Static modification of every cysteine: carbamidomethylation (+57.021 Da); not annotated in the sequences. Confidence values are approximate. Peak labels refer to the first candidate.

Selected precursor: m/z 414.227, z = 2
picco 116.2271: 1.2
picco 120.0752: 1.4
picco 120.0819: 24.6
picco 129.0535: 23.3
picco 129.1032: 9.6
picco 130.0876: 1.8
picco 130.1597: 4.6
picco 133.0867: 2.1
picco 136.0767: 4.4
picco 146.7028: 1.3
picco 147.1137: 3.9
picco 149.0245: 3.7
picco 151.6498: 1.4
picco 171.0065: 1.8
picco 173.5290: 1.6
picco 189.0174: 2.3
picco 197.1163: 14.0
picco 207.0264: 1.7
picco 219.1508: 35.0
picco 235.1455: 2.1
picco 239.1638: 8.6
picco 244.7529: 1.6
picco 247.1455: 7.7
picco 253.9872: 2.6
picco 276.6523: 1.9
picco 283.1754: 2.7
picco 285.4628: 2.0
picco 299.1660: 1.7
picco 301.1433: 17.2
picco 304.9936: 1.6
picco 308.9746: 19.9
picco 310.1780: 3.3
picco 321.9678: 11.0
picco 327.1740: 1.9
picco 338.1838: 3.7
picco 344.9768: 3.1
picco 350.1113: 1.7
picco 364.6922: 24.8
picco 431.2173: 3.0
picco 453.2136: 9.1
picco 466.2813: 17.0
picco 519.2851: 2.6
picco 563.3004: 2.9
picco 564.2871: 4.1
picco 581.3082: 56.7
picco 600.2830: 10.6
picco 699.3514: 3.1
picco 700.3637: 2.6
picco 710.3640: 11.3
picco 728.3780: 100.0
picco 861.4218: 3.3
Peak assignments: 147.1137 y1 | 310.1780 y2 | 466.2813 y3 | 581.3082 y4 | 728.3780 y5 | 364.6922 y5++ | 247.1455 b2 | 129.1032 y1-H2O | 130.0876 y1-NH3 | 563.3004 y4-H2O | 564.2871 y4-NH3 | 710.3640 y5-H2O | 219.1508 a2 | 120.0819 Imm-F | 136.0767 Imm-Y
Call: VFDRYK, confident, 99%
Modifications: none
Elemental formula: C39H58N10O10
Theoretical neutral mass: 826.4337 Da
Matched intensity: 63%
Backbone bonds with an ion: 5 of 5
Precursor neutral mass: 826.439 Da

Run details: Biological source: Homo sapiens. Enzymatic digestion was performed using trypsin. Fragment ions were generated by HCD.